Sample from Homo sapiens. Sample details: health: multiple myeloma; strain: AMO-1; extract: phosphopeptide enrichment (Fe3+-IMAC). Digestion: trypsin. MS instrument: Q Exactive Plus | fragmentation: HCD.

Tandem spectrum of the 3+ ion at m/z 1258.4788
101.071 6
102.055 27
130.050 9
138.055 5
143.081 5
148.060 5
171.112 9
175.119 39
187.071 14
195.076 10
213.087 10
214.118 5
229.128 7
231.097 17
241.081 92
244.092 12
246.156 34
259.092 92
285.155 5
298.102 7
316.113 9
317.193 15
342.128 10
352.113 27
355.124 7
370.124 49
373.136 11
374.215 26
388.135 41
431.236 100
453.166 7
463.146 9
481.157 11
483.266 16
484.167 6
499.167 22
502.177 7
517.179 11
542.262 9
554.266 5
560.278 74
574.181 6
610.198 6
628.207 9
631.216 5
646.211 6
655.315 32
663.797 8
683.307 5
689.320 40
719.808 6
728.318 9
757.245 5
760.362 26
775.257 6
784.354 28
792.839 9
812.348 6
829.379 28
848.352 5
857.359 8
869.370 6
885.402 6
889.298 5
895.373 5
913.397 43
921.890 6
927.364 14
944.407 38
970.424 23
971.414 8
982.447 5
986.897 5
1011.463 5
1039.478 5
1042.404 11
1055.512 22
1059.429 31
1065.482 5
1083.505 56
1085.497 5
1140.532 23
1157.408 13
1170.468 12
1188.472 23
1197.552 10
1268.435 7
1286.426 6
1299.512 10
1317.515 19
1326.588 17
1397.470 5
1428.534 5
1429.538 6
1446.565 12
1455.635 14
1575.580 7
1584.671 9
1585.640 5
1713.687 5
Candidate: TPQRGDEEGLGGEEEEEEEEEEEDDS(ph)AEEGGAAR
ID confidence: secure, 99%
PTMs: phosphorylation on S26; Calculated mass: 3772.4141 Da; Precursor error: +0.1 ppm; Bonds covered: 23 of 33; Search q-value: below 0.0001; Taxon: Homo sapiens; Precursor neutral mass: 3772.415 Da; Residues the ladder does not order: T1-R4, G5-D6
Annotation: {"101.071": "imm Q", "102.055": "imm E", "143.081": "int. AA", "171.112": "a2", "175.119": "y1", "187.071": "int. EG", "229.128": "y2-NH3", "231.097": "int. EE-CO", "241.081": "int. EE-H2O", "244.092": "int. GGE", "246.156": "y2", "259.092": "int. EE", "285.155": "int. GLGG", "298.102": "int. EEG-H2O", "316.113": "int. EEG", "317.193": "y3", "370.124": "int. EEE-H2O", "373.136": "int. GGEE", "374.215": "y4", "388.135": "int. EEE", "431.236": "y5", "483.266": "b4", "517.179": "int. EEEE", "542.262": "b10^2+", "554.266": "int. PQRGD", "560.278": "y6", "655.315": "b6", "663.797": "b13^2+", "683.307": "int. PQRGDE", "689.320": "y7", "719.808": "b14-NH3^2+", "728.318": "b14^2+", "760.362": "y8", "784.354": "b7", "792.839": "b15^2+", "829.379": "y9-H3PO4", "848.352": "b16-H2O^2+", "857.359": "b16^2+", "885.402": "a8", "913.397": "b8", "921.890": "b17^2+", "927.364": "y9", "944.407": "y10-H3PO4", "970.424": "b9", "1055.512": "a10", "1059.429": "y11-H3PO4", "1065.482": "b10-H2O", "1083.505": "b10", "1140.532": "b11", "1157.408": "y11", "1188.472": "y12-H3PO4", "1197.552": "b12", "1268.435": "y12-H2O", "1317.515": "y13-H3PO4", "1326.588": "b13", "1397.470": "y13-H2O", "1446.565": "y14-H3PO4", "1455.635": "b14", "1575.580": "y15-H3PO4", "1584.671": "b15"}